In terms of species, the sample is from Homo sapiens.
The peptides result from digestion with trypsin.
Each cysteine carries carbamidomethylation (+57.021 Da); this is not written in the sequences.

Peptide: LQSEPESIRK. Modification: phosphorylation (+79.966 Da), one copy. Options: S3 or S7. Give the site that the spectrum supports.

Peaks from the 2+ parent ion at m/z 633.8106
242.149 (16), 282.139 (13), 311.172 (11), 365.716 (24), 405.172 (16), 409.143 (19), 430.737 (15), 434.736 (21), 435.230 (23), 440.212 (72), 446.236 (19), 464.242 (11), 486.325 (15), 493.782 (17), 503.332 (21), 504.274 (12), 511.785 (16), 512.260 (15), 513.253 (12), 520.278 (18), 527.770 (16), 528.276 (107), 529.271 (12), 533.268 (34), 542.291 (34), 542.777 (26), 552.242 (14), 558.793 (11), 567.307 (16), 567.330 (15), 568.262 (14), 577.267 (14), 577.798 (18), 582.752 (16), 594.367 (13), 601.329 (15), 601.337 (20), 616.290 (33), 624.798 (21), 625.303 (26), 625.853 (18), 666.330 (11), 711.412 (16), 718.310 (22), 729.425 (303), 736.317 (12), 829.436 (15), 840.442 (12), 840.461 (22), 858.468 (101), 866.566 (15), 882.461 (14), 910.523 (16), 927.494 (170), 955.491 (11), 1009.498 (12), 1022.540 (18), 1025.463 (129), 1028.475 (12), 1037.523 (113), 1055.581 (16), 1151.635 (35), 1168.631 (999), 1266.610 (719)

It sits on S3: LQS(ph)EPESIRK. The modification must be on S3, not on S7, to fit y4+ at 503.332, y6+ at 729.425 and y7+ at 858.468.

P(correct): 99%
Labelled peaks: 503.33 y4+, 729.43 y6+, 858.47 y7+, 1025.46 y8+, 577.27 y9++, 242.15 b2+, 409.14 b3+, 711.41 y6-H2O+, 840.46 y7-H2O+, 927.49 y8-H3PO4+, 464.24 y8-H3PO4++, 528.28 y9-H3PO4++, 568.26 y9-H2O++, 311.17 b3-H3PO4+, 440.21 b4-H3PO4+, 1022.54 b9-H3PO4+, 552.24 b9-NH3++, 624.80 parent-H2O++, 625.30 parent-NH3++, 1266.61 parent+